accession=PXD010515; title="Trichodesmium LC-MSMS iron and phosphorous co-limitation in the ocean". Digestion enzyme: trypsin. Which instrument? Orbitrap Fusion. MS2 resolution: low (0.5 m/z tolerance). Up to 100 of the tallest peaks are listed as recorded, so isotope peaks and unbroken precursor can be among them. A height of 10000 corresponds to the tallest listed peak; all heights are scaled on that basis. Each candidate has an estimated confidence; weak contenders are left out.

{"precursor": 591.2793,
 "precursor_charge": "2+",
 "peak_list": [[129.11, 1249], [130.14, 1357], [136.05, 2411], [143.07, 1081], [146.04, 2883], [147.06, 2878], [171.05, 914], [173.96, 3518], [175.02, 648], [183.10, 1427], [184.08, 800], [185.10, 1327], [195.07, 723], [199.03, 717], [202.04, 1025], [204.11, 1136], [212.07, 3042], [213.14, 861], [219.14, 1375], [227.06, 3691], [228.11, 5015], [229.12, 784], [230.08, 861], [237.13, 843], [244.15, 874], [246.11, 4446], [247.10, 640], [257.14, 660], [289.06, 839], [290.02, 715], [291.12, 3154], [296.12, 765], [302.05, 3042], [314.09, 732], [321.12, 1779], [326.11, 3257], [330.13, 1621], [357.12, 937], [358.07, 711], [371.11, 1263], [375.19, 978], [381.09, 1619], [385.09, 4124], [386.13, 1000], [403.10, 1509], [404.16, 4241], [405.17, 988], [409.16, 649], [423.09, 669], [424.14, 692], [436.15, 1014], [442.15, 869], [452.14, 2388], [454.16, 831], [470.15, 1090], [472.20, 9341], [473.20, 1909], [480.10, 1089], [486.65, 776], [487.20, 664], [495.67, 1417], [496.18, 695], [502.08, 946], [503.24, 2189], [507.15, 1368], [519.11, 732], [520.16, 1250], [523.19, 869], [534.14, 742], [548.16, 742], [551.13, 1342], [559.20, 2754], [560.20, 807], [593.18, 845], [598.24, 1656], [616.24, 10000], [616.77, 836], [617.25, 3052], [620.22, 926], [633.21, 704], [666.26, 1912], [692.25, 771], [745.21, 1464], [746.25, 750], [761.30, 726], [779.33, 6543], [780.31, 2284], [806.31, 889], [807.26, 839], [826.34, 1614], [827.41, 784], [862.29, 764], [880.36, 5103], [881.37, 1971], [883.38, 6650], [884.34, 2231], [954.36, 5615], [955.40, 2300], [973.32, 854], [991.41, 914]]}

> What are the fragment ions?
136.05 [Y immonium], 146.04 [a1], 147.06 [y1], 173.96 [b1], 228.11 [y2-H2O], 246.11 [y2], 302.05 [b2], 357.12 [y3-H2O], 375.19 [y3], 385.09 [b3-H2O], 403.10 [b3], 454.16 [y4-H2O], 472.20 [y4], 473.20 [y4 iso1], 548.16 [b4-H2O], 559.20 [y5], 560.20 [y5 iso1], 598.24 [y6-H2O], 616.24 [y6], 692.25 [b6-H2O], 761.30 [y7-H2O], 779.33 [y7], 780.31 [y7 iso1], 862.29 [y8-H2O], 880.36 [y8], 881.37 [y8 iso1], 991.41 [y9-NH3]

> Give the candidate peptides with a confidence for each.
1. [Acetyl]-MQTYGSPEVK: 99%

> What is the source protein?
Photosystem antenna protein-like (Tery_1667, Q114Y6), residues 1 to 10.

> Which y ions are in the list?
y1, y2, y3, y4, y5, y6, y7 and y8.

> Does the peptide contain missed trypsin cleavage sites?
Zero missed sites.

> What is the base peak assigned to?
m/z 616.24 represents y6, namely the last 6 residues (GSPEVK), charge 1+.